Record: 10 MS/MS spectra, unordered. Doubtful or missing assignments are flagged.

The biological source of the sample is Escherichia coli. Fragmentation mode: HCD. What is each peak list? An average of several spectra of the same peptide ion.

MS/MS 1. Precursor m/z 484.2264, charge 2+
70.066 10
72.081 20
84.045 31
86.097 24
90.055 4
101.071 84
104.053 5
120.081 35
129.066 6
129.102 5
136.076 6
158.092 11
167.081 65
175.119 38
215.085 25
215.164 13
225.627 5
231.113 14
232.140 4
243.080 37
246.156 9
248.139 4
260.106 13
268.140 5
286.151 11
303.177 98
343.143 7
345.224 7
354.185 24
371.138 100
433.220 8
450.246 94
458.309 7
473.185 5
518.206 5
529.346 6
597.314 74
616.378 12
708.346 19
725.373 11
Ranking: {"Q(pyro)MQFFGAR": "99%"}
Cleavages seen: 6 of 7
Order not shown by the fragments: Q1-M2
Fragment assignments: 84.05 a(1), 101.07 immonium Q, 104.05 immonium M, 120.08 immonium F, 129.07 internal-GA, 158.09 y(1)-NH3, 175.12 y(1), 215.09 a(2), 225.63 y(4)²⁺, 243.08 b(2), 246.16 y(2), 260.11 internal-MQ, 286.15 y(3)-NH3, 303.18 y(3), 343.14 a(3), 371.14 b(3), 433.22 y(4)-NH3, 450.25 y(4), 518.21 b(4), 597.31 y(5), 708.35 y(6)-NH3, 725.37 y(6)

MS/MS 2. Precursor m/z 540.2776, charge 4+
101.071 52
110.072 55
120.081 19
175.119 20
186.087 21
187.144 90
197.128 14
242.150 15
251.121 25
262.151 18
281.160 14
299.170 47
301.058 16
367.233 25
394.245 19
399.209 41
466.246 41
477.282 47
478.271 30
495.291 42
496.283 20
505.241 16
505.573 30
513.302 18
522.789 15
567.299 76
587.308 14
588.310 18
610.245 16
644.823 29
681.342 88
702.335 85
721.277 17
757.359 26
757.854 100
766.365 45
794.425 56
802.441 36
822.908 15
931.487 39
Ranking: {"QGLITLQ(deam)DDELHINPAHSR": "99%"}
Cleavages seen: 14 of 18
From protein: Glycerol-3-phosphate acyltransferase (plsB, P0A7A7)
Order not shown by the fragments: Q1-G2, I4-T5, L6-Q7, P15-A16
Fragment assignments: 101.07 a(1), 110.07 immonium H, 175.12 y(1), 186.09 b(2), 262.15 y(2), 281.16 b(3)-H2O, 299.17 b(3), 394.25 b(4)-H2O, 399.21 y(3), 466.25 y(8)²⁺, 478.27 internal-LHIN, 495.29 b(5)-H2O, 513.30 b(5), 522.79 y(9)²⁺, 567.30 y(5), 587.31 y(10)²⁺, 644.82 y(11)²⁺, 681.34 y(6), 702.34 y(12)²⁺, 757.85 y(13)-H2O²⁺, 794.43 y(7), 931.49 y(8)

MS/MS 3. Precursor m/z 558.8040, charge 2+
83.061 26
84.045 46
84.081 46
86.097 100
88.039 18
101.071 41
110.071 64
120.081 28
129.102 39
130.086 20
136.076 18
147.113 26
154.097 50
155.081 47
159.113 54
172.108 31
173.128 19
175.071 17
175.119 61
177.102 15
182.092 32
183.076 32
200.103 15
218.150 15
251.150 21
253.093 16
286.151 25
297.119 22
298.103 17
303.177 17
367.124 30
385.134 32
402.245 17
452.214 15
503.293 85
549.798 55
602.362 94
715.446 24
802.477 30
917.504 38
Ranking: {"QADSLVTVQR": "99%"}
Cleavages seen: 8 of 9
From protein: Multidrug resistance protein MdtE (mdtE, P37636)
Order not shown by the fragments: Q1-A2
Fragment assignments: 84.05 immonium Q-NH3, 86.10 immonium L/I, 88.04 immonium D, 101.07 a(1), 172.11 a(2), 175.12 y(1), 182.09 b(2)-H2O, 183.08 b(2)-NH3, 200.10 b(2), 286.15 y(2)-NH3, 297.12 b(3)-H2O, 298.10 b(3)-NH3, 303.18 y(2), 385.13 b(4)-NH3, 402.25 y(3), 503.29 y(4), 549.80 precursor-H2O²⁺, 602.36 y(5), 715.45 y(6), 802.48 y(7), 917.50 y(8)

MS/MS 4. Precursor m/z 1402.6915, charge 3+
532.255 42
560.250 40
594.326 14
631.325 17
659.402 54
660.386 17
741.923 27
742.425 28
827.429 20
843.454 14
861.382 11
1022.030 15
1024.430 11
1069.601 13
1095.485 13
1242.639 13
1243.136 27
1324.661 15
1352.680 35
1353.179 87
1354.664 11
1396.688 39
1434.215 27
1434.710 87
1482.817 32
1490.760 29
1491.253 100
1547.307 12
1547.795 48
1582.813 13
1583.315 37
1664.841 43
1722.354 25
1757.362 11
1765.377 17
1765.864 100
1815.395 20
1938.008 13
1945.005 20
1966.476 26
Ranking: {"QFGPFVSDYAILYGYSQQVN(deam)QAMDSGLRPVVDSVNAIR": "90%"}
Cleavages seen: 14 of 37
From protein: Uncharacterized protein YiaF (yiaF, P0ADK0)
Order not shown by the fragments: Q1-F5, S16-V19, N20-D24, S25-R28, P29-R38
Fragment assignments: 560.25 b(5)-NH3, 741.92 y(14)²⁺, 742.43 y(14)²⁺ 13C, 861.38 b(8)-NH3, 1022.03 y(19)²⁺, 1024.43 b(9)-NH3, 1069.60 y(10), 1095.49 b(10)-NH3, 1243.14 y(23)²⁺, 1324.66 y(24)²⁺, 1353.18 y(25)²⁺, 1396.69 precursor-H2O³⁺, 1434.71 y(26)²⁺, 1491.25 y(27)²⁺, 1547.80 y(28)²⁺, 1583.32 y(29)²⁺, 1664.84 y(30)²⁺, 1722.35 y(31)²⁺, 1757.36 y(32)-NH3²⁺, 1765.38 b(32)-H2O²⁺, 1765.86 y(32)²⁺, 1815.40 y(33)²⁺

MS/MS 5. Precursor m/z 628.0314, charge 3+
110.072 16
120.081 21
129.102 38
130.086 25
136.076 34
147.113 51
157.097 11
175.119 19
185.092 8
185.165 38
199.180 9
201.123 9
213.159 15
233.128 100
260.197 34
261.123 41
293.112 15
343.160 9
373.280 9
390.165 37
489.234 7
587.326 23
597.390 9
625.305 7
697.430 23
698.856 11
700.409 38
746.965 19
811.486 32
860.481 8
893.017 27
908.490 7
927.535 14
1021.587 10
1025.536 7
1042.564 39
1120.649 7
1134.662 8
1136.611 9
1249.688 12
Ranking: {"PYEVAEIRPQVGGIIIK": "99%"}
Cleavages seen: 8 of 16
From protein: Multidrug resistance protein MdtE (mdtE, P37636)
Order not shown by the fragments: A5-E6, I7-I14
Fragment assignments: 129.10 y(1)-H2O, 130.09 y(1)-NH3, 136.08 immonium Y, 147.11 y(1), 157.10 internal-VG, 233.13 a(2), 260.20 y(2), 261.12 b(2), 293.11 internal-YE, 373.28 y(3), 390.17 b(3), 489.23 b(4), 597.39 y(11)²⁺, 697.43 y(13)²⁺, 746.97 y(14)²⁺, 811.49 y(15)²⁺, 893.02 y(16)²⁺

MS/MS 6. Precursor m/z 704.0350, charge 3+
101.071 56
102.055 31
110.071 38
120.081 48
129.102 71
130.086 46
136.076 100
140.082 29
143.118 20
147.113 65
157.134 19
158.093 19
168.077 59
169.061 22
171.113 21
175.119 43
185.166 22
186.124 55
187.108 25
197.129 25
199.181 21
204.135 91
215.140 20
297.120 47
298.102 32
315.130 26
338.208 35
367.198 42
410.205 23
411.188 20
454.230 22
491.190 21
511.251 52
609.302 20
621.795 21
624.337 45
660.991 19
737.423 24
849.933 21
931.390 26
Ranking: {"QGELAQANNALQLLLGSYGK plus a sodium ion in place of a proton (+21.982 Da), site not determined": "90%"}
From protein: Cation efflux system protein CusC (cusC, P77211)
Fragment assignments: 101.07 a(1), 129.10 y(1)-H2O, 130.09 y(1)-NH3, 136.08 immonium Y, 143.12 internal-LG-CO, 147.11 y(1), 158.09 a(2), 168.08 b(2)-H2O, 169.06 b(2)-NH3, 171.11 internal-LG, 186.12 y(2)-H2O, 187.11 y(2)-NH3, 204.14 y(2), 367.20 y(3), 454.23 y(4), 511.25 y(5), 624.34 y(6), 737.42 y(7), 931.39 b(9)-NH3

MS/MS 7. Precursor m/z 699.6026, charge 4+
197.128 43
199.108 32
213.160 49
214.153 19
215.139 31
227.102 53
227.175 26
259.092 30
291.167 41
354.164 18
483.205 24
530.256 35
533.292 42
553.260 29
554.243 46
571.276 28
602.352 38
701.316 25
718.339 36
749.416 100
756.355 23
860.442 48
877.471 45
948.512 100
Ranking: {"QLEEAFVSAQKDPEFQAQFNDLLK": "90%"}
Cleavages seen: 6 of 23
From protein: Tryptophan synthase beta chain (trpB, P0A879)
Order not shown by the fragments: Q1-A5, V7-Q16, N20-K24
Fragment assignments: 199.11 internal-PE-CO, 214.15 a(2), 227.10 internal-PE, 227.18 internal-LL, 259.09 internal-EE, 354.16 b(3)-NH3, 483.21 b(4)-NH3, 553.26 b(5)-H2O, 554.24 b(5)-NH3, 571.28 b(5), 602.35 y(5), 701.32 b(6)-NH3, 718.34 b(6), 749.42 y(6), 877.47 y(7), 948.51 y(8)

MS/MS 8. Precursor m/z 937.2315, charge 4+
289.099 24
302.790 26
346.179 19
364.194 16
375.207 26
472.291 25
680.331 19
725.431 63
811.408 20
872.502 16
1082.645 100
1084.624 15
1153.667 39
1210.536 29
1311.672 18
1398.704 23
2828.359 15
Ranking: {"QC(cam)PSC(cam)GSTHLVPVGLGTEQLEQTLAPLFPGVPISR": "60%"}
Fragment assignments: 289.10 b(2), 472.29 y(4), 725.43 y(7), 872.50 y(8), 1082.65 y(10), 1153.67 y(11)

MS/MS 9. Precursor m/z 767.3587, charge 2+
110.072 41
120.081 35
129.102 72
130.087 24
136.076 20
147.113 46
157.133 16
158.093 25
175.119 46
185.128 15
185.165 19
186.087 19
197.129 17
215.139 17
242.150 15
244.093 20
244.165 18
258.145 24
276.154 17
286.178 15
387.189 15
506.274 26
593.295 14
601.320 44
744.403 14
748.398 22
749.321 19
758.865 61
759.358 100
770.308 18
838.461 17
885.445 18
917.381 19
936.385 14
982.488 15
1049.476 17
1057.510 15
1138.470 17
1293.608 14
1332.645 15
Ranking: {"Q(pyro)LM(ox)LDETQTAEQK": "60%"}
Fragment assignments: 129.10 y(1)-H2O, 130.09 y(1)-NH3, 147.11 y(1), 197.13 a(2), 258.15 y(2)-NH3, 387.19 y(3)-NH3, 758.87 precursor-NH3²⁺, 759.36 precursor-NH3²⁺ 13C, 1049.48 y(9)

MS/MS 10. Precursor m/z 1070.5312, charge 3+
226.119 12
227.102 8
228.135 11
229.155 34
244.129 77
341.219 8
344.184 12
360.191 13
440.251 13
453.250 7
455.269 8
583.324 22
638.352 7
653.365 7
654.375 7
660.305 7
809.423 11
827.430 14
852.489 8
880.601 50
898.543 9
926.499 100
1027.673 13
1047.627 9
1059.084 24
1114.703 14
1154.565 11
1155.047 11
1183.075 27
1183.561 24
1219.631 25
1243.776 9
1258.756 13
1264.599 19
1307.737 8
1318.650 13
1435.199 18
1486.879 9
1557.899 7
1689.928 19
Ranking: {"QVLPMLYGPEGSANEVLQGYREMGQMLAK": "60%"}
Fragment assignments: 228.14 b(2), 341.22 b(3), 1154.57 y(21)²⁺, 1155.05 y(21)²⁺ 13C, 1183.08 y(22)²⁺, 1183.56 y(22)²⁺ 13C, 1264.60 y(23)²⁺, 1435.20 y(26)²⁺